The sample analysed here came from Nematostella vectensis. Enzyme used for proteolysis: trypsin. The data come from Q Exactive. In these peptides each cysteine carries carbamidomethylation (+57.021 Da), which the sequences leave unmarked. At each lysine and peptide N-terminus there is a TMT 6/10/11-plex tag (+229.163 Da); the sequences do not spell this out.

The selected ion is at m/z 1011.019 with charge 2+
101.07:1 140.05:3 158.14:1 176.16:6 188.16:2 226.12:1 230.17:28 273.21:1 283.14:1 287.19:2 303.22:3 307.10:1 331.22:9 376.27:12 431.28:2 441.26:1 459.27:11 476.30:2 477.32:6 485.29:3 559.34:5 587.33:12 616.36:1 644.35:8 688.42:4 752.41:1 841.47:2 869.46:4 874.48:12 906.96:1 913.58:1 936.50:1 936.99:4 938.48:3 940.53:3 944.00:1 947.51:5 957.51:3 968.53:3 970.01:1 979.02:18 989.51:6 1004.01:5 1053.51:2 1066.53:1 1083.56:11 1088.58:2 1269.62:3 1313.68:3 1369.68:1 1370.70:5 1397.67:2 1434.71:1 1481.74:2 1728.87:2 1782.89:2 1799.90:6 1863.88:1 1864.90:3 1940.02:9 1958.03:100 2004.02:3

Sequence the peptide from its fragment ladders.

The precursor's neutral mass is 2020.023 Da, given m/z 1011.019 and charge 2+.

y series (read from the C-terminus; start 19.018, water plus a proton):
y1 376.27: +357.25 = K(+229.16)
y2 477.32: +101.05 = T
y4 752.41: +275.09 = a gap that fits M(+15.99) + Q (order open)
y ion 938.48: +186.07 = a gap that fits W, or A + D, or E + G (order open)
y ion 1053.51: +115.03 = D
y ion 1434.71: +381.20 = unidentified residues
Whole peptide (MH+) minus the last y ion: 586.32 = unidentified residues

b ladder from the N-terminus, baseline proton = 1.007:
b1 331.22: +330.21 = T with the terminal +229.16
b2 459.27: +128.05 = Q
b3 587.33: +128.06 = Q
b4 644.35: +57.02 = G
b6 869.46: +225.11 = a gap that fits P + Q (order open)
b7 968.53: +99.07 = V
b8 1083.56: +115.03 = D
b ion 1269.62: +186.06 = a gap that fits W, or A + D, or E + G (order open)
b ion 1397.67: +128.05 = Q
What is left from the last b ion to MH+ less water: 605.35 = unidentified residues

From b 1397.67, y 477.32 and the neutral mass: 147.05 = M(+15.99)

These steps get as far as TQQG[225.11 Da]VD[186.06 Da]QM(ox)TK, leaving the gaps open.

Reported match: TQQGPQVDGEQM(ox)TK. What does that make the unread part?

The gap of 225.11 is PQ, calculated 225.111.
The gap of 186.06 is GE, calculated 186.064.
The whole peptide comes to 2020.030 Da, against 2020.023 measured.

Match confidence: very high
Interpreted peaks:
376.27,y1
477.32,y2
752.41,y4
938.48,y6
1053.51,y7
1434.71,y11
331.22,b1
459.27,b2
587.33,b3
644.35,b4
869.46,b6
968.53,b7
1083.56,b8
1269.62,b10
1397.67,b11
688.42,y4-CH4SO
874.48,y6-CH4SO
989.51,y7-CH4SO
1088.58,y8-CH4SO
1313.68,y10-CH4SO
1370.70,y11-CH4SO
441.26,b2-H2O
1066.53,b8-NH3
303.22,a1
431.28,a2
559.34,a3
616.36,a4
841.47,a6
940.53,a7
1369.68,a11
979.02,parent-CH4SO²⁺
283.14,int. QGP
101.07,Q immonium
230.17,cleaved tag